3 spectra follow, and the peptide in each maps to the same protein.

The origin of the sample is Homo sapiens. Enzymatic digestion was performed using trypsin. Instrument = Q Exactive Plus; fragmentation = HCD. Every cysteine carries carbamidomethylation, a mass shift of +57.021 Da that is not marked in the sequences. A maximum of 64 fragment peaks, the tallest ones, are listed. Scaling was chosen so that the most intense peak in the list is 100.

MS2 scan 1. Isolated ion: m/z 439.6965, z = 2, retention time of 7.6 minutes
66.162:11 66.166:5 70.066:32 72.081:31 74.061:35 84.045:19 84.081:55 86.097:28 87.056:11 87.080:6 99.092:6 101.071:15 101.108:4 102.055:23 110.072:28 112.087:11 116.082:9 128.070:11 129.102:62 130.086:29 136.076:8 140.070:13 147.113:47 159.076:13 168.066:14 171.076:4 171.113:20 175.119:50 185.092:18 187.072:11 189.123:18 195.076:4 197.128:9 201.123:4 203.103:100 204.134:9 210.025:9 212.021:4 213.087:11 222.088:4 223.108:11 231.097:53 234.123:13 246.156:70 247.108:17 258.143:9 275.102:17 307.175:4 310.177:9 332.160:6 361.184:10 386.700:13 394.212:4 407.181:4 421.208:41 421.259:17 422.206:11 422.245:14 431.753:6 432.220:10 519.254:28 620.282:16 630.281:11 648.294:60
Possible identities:
* TEESADAR (confidence 0.99)
Peak assignments:
ion	m/z
a1	74.061
imm. E-H2O	84.045
imm. E	102.055
imm. R-NH3	112.087
y1	175.119
a2	203.103
b2-H2O	213.087
b2	231.097
y2	246.156
y3	361.184
y4	432.220
y5	519.254
y6-H2O	630.281
y6	648.294

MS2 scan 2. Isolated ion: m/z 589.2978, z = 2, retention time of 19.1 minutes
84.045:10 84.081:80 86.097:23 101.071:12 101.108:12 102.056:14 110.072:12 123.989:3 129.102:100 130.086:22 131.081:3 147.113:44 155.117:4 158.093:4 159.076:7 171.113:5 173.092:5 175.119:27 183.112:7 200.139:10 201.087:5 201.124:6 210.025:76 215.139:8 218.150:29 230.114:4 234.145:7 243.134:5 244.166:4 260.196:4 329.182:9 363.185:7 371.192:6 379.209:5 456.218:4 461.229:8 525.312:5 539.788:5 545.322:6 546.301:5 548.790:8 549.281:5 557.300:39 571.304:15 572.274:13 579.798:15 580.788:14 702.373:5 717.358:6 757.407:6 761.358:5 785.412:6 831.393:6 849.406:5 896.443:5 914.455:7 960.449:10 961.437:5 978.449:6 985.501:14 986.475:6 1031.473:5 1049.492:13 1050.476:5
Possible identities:
* KAEM[+15.9949]LQNEAK (confidence 0.99)
Peak assignments:
ion	m/z
imm. E-H2O	84.045
imm. K-NH3	84.081
imm. L/I	86.097
imm. Q	101.071
a1	101.108
imm. E	102.056
y1-H2O	129.102
y1-NH3	130.086
y1	147.113
b2-NH3	183.112
b2	200.139
y2-NH3	201.124
y2	218.150
b3	329.182
y4	461.229
prec-CH4SO^2	557.300
b5-NH3	572.274
prec-NH3^2	580.788
y6	702.373
b6	717.358
y7-CH4SO	785.412
b7	831.393
y7	849.406
b8-CH4SO	896.443
y8-CH4SO	914.455
b8	960.449
y8-NH3	961.437
y8	978.449
b9	1031.473
y9	1049.492

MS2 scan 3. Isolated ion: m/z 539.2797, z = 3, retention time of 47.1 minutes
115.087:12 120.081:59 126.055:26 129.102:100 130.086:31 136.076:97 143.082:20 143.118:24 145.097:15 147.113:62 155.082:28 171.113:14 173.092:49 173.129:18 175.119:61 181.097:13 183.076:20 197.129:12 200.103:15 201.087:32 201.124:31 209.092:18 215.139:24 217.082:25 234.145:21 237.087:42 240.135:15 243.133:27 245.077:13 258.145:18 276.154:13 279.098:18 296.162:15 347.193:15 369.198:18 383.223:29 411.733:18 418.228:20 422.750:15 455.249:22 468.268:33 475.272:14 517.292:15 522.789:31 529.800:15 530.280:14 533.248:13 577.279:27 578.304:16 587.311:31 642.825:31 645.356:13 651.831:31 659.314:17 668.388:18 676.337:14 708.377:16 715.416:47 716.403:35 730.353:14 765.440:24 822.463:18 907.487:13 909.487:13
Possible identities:
* EALEEAEKAQVAAEK (confidence 0.99)
Peak assignments:
ion	m/z
y1-H2O	129.102
y1-NH3	130.086
y1	147.113
a2	173.092
b2-H2O	183.076
b2	201.087
y2-H2O	258.145
y2	276.154
b3-H2O	296.162
y3	347.193
y4	418.228
y8^2	422.750
y5	517.292
y10^2	522.789
y11-H2O^2	578.304
y11^2	587.311
y12-H2O^2	642.825
y6	645.356
y12^2	651.831
y13^2	708.377
y7	716.403

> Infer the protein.
Laminin subunit beta-1 (LAMB1, P07942).